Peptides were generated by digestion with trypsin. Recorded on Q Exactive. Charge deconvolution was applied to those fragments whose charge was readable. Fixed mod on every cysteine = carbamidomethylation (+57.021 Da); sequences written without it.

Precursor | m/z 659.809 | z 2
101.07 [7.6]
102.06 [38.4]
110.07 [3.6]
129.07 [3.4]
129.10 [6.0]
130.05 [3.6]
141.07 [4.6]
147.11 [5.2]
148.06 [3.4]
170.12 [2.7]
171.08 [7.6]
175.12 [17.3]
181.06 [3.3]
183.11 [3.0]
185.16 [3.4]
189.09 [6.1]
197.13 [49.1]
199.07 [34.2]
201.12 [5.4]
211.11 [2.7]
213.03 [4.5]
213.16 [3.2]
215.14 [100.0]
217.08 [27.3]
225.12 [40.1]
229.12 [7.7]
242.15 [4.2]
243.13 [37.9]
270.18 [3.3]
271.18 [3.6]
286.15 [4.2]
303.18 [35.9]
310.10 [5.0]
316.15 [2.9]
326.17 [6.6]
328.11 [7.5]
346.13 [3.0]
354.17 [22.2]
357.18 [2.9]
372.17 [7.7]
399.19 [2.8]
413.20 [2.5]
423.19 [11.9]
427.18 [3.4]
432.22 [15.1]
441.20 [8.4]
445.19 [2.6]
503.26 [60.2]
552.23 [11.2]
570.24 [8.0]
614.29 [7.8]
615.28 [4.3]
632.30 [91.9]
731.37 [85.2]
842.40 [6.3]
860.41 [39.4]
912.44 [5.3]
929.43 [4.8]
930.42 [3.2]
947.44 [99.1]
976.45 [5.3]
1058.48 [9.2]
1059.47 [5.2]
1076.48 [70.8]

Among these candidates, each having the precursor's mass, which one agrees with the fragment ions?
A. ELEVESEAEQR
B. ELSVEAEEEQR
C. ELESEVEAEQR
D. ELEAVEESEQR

C

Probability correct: 0.99
Annotated peaks: 101.07 (imm(Q)); 102.06 (a1+); 175.12 (y1+); 189.09 (ES-CO internal); 199.07 (ES-H2O internal); 201.12 (EV-CO internal); 211.11 (EV-H2O internal); 215.14 (a2+); 217.08 (ES internal); 225.12 (b2-H2O+); 229.12 (EV internal); 243.13 (b2+); 286.15 (y2-NH3+); 303.18 (y2+); 316.15 (SEV internal); 328.11 (ESE-H2O internal); 346.13 (ESE internal); 354.17 (b3-H2O+); 372.17 (b3+); 432.22 (y3+); 441.20 (b4-H2O+); 445.19 (ESEV internal); 503.26 (y4+); 570.24 (b5-H2O+); 614.29 (y5-H2O+); 615.28 (y5-NH3+); 632.30 (y5+); 731.37 (y6+); 842.40 (y7-H2O+); 860.41 (y7+); 929.43 (y8-H2O+); 930.42 (y8-NH3+); 947.44 (y8+); 1076.48 (y9+)